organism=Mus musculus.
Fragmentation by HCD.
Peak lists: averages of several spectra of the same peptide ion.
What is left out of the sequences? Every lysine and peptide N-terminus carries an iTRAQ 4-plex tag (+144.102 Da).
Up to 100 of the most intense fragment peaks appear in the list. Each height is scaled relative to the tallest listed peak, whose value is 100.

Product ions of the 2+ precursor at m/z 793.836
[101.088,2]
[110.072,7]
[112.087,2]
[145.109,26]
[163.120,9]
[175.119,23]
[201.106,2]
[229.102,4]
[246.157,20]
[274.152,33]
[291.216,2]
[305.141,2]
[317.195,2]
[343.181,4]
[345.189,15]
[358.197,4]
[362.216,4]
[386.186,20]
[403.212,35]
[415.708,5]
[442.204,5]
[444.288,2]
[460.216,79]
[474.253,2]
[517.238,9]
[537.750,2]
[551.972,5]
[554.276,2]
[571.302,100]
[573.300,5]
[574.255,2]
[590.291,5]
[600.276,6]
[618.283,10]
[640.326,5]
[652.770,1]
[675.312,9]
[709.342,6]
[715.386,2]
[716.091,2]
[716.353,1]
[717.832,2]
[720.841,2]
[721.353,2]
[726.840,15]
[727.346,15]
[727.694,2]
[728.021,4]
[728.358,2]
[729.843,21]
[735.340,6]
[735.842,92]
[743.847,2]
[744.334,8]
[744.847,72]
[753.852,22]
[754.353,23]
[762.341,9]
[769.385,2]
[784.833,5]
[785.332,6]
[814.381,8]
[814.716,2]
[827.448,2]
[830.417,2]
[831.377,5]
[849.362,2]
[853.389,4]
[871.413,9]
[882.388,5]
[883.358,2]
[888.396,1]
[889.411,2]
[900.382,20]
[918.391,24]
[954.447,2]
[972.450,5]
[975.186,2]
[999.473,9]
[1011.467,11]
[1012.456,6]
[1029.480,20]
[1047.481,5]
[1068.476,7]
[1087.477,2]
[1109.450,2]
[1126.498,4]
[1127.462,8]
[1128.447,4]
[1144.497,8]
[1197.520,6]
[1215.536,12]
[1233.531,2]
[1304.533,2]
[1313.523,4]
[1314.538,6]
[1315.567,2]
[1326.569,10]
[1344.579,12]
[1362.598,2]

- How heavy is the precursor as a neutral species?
  Computed: 1585.657 Da. Method: (m/z − 1.00728) × 2.

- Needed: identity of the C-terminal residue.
  That is arginine (R).

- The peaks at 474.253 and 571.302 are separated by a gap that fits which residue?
  The separation is 97.049, consistent with proline (P) at residue mass 97.053.

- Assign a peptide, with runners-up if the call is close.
  EADGTGSSS(+79.97)PAPMR (98%)

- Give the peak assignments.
  175.12 is y(1), 403.21 is y(3), 474.25 is y(4), 571.30 is y(5), 1127.46 is y(11), 1313.52 is y(13), 274.15 is b(1), 345.19 is b(2), 460.22 is b(3), 517.24 is b(4), 618.28 is b(5), 675.31 is b(6), 762.34 is b(7), 849.36 is b(8), 386.19 is y(3)-NH3, 554.28 is y(5)-NH3, 640.33 is y(6)-H3PO4, 814.38 is y(8)-H3PO4, 871.41 is y(9)-H3PO4, 972.45 is y(10)-H3PO4, 1029.48 is y(11)-H3PO4, 1109.45 is y(11)-H2O, 1144.50 is y(12)-H3PO4, 1215.54 is y(13)-H3PO4, 442.20 is b(3)-H2O, 600.28 is b(5)-H2O, 744.33 is b(7)-H2O, 918.39 is b(9)-H3PO4, 246.16 is a(1), 317.20 is a(2), 590.29 is a(5), 744.85 is precursor-H3PO4 2+, 784.83 is precursor-H2O 2+, 785.33 is precursor-NH3 2+, 201.11 is int PM-CO, 229.10 is int PM, 112.09 is imm. R-NH3, 145.11 is cleaved tag, 1128.45 is y(11) M+1